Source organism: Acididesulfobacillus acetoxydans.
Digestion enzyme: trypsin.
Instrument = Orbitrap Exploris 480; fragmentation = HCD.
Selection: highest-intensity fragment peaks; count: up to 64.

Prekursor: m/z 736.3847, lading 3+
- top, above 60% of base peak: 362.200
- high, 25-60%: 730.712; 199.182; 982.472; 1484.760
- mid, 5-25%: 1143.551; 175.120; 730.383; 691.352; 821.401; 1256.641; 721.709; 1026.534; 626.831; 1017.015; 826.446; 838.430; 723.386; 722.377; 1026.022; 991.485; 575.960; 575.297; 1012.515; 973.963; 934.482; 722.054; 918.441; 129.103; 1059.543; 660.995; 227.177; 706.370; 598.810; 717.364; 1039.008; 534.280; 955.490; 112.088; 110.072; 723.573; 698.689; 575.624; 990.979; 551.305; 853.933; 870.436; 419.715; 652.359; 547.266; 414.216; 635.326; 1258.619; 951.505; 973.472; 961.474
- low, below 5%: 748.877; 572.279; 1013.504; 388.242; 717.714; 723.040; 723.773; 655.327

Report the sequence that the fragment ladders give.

Precursor m/z 736.3847, charge 3+, neutral mass 2206.132 Da.

The y ions, taken from the C-terminus, build up from water plus a proton (19.018):
y1 175.120: +156.102 = R
y3 388.242: +213.122 = a gap that could be G + R, or N + V
y4 551.305: +163.063 = Y
y5 652.359: +101.054 = T
y6 723.386: +71.027 = A
y7 838.430: +115.044 = D
y8 951.505: +113.075 = L/I
From the last y ion to the intact peptide (MH+): 1255.63 = an unresolved gap

b series | from N-terminus | start H+ (1.007):
b2 227.177: +226.170 = a gap consistent with L/I + L/I
b ion 826.446: +599.269 = an unresolved gap
b ion 955.490: +129.044 = E
b ion 1012.515: +57.025 = G
b ion 1143.551: +131.036 = M
b ion 1256.641: +113.090 = L/I
b ion 1484.760: +228.119 = a gap that could be D + L/I, or E + V

The steps fix [226.170 Da][599.269 Da]EGMLLDATY[213.122 Da]R, where a mass stands for residues that they leave open. L is written for L/I.

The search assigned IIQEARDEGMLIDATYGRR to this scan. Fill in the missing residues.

- II: calculated 226.168, observed 226.170
- QEARD: calculated 599.266, observed 599.269
- GR: calculated 213.123, observed 213.122
Whole peptide: calculated 2206.116 Da, measured 2206.132.

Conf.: 99%
Peak labels: 112.088 [imm. R-NH3]; 175.120 [y1]; 199.182 [a2]; 227.177 [b2]; 362.200 [y6++]; 388.242 [y3]; 419.715 [y7++]; 534.280 [y4-NH3]; 551.305 [y4]; 572.279 [b10++]; 626.831 [y11++]; 635.326 [y5-NH3]; 652.359 [y5]; 660.995 [y17+++]; 691.352 [y12++]; 698.689 [y18+++]; 706.370 [y6-NH3]; 723.386 [y6]; 730.383 [prec-H2O+++]; 730.712 [prec-NH3+++]; 748.877 [y13++]; 821.401 [y7-NH3]; 826.446 [b7]; 838.430 [y7]; 853.933 [y15-NH3++]; 918.441 [y16-NH3++]; 934.482 [y8-NH3]; 951.505 [y8]; 955.490 [b8]; 982.472 [y17-NH3++]; 990.979 [y17++]; 991.485 [y17++ iso1]; 1012.515 [b9]; 1017.015 [b18++]; 1039.008 [y18-NH3++]; 1143.551 [b10]; 1256.641 [b11]; 1484.760 [b13]